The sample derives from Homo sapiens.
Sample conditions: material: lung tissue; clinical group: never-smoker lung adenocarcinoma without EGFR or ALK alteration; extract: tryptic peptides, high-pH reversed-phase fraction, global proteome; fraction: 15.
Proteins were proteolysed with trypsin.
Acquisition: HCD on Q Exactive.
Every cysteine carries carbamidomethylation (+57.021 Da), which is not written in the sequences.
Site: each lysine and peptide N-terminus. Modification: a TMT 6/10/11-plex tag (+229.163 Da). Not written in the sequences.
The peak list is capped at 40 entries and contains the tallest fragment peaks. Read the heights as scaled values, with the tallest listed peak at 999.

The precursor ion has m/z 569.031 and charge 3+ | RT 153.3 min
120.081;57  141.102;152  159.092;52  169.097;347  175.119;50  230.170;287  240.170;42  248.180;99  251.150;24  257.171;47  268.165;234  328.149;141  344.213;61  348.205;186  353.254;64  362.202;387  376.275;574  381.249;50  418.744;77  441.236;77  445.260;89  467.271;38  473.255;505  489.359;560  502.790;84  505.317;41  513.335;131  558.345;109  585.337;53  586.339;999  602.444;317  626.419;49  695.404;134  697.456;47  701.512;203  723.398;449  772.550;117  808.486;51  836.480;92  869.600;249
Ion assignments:
- y(1), 376.275
- y(2), 489.359
- y(3), 602.444
- y(4), 701.512
- y(5), 772.550
- y(6), 869.600
- b(1), 344.213
- b(2), 473.255
- b(3), 586.339
- b(4), 723.398
- b(4)²⁺, 362.202
- b(5), 836.480
- b(5)²⁺, 418.744
- b(6)²⁺, 467.271
- b(7)²⁺, 502.790
- a(2), 445.260
- a(3), 558.345
- a(4), 695.404
- a(5), 808.486
- int. PA-CO, 141.102
- int. PA, 169.097
- int. LH, 251.150
- int. PAV, 268.165
- int. HLP, 348.205
- int. LPAV, 381.249
- whole tag, 230.170
Likeliest peptide: NELHLPAVILK (99%)
Modifications: only the fixed ones
Molecular formula: C74[13C]8H139N17[15N]2O19
Theoretical neutral mass: 1704.0704 Da
Cleavages seen: 10 of 10
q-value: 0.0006
From protein: Rho GTPase-activating protein 1 (ARHGAP1, Q07960)
Protein positions: 309-319
Order taken from the database: none